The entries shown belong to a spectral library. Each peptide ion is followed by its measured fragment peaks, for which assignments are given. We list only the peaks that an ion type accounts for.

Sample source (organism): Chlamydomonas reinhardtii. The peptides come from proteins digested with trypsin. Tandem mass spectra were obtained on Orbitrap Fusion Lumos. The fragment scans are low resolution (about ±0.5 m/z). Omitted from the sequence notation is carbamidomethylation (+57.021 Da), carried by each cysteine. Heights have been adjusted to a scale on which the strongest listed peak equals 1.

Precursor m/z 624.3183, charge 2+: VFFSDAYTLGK
120.13=1.00 "immonium F"
129.05=0.08 "y1-18"
136.03=0.06 "immonium Y"
147.14=0.07 "y1"
186.11=0.03 "y2-18"
187.13=0.06 "y2-17"
204.18=0.15 "y2"
219.16=0.60 "a2"
247.15=0.23 "b2"
317.27=0.16 "y3"
376.14=0.03 "b3-18"
418.27=0.18 "y4"
419.23=0.06 "y4 iso1"
578.27=0.03 "b5-18"
581.30=0.10 "y5"
634.36=0.03 "y6-18"
652.35=0.09 "y6"
667.27=0.06 "b6"
749.32=0.05 "y7-18"
767.42=0.07 "y7"
854.48=0.21 "y8"
855.42=0.07 "y8 iso1"
983.58=0.04 "y9-18"
1001.52=0.19 "y9"
1002.48=0.10 "y9 iso1"
Posterior probability: 0.99

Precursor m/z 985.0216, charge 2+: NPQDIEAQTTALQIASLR
175.11=0.48 "y1"
195.03=0.17 "b2-17"
212.16=0.20 "b2"
322.05=0.26 "b3-18"
323.13=0.45 "b3-17"
340.15=0.29 "b3"
358.18=0.15 "y3-17"
375.28=0.19 "y3"
429.18=0.18 "y4-17"
437.13=0.14 "b4-18"
438.15=0.47 "b4-17"
439.11=0.19 "b4-17 iso1"
446.24=0.26 "y4"
455.23=0.74 "b4"
456.22=0.23 "b4 iso1"
551.17=0.14 "b5-17"
559.35=0.24 "y5"
568.28=0.21 "b5"
670.32=0.13 "y6-17"
687.39=0.31 "y6"
688.34=0.14 "y6 iso1"
697.27=0.14 "b6"
800.44=0.21 "y7"
871.54=0.32 "y8"
972.54=0.44 "y9"
973.59=0.25 "y9 iso1"
1073.64=0.49 "y10"
1074.60=0.35 "y10 iso1"
1201.70=0.52 "y11"
1202.68=0.40 "y11 iso1"
1272.68=0.81 "y12"
1273.72=0.64 "y12 iso1"
1383.79=0.14 "y13-18"
1401.78=1.00 "y13"
1402.80=0.63 "y13 iso1"
1514.77=0.30 "y14"
1515.86=0.24 "y14 iso1"
1629.80=0.25 "y15"
1630.78=0.29 "y15 iso1"
Posterior probability: 0.99